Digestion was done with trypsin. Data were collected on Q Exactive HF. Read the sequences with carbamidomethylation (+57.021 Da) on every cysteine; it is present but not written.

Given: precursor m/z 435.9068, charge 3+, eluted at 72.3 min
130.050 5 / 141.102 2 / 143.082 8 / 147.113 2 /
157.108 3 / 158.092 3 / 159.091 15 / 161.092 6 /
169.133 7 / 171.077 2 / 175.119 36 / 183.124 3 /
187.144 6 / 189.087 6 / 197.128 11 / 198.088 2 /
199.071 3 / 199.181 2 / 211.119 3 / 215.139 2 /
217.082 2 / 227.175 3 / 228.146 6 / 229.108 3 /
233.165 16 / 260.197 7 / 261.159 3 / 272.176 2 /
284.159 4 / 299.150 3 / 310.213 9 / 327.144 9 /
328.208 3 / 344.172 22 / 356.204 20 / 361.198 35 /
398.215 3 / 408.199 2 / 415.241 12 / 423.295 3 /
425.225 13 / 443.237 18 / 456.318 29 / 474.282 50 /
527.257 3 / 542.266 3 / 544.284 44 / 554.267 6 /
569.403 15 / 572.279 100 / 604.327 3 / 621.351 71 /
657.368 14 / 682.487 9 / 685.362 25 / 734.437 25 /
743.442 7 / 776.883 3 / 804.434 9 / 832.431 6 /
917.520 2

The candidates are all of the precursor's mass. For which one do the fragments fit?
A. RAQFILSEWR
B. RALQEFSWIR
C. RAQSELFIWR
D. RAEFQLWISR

C fits best. Totals of matched b and y ions: 4 for A, 4 for B, 11 for C and 2 for D.

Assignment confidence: 0.99
Ion assignments:
y1: 175.119
y2: 361.198
y3: 474.282
y4: 621.351
y5: 734.437
b2: 228.146
b3: 356.204
b4: 443.237
b5: 572.279
b6: 685.362
b7: 832.431
y1-H2O: 157.108
y1-NH3: 158.092
y2-NH3: 344.172
y4-NH3: 604.327
b2-NH3: 211.119
b4-H2O: 425.225
b5-H2O: 554.267
a3: 328.208
a4: 415.241
a5: 544.284
a6: 657.368
a7: 804.434
internal SE-CO: 189.087
internal SE-H2O: 199.071
internal SE: 217.082
internal LF-CO: 233.165
internal LF: 261.159
imm(W): 159.091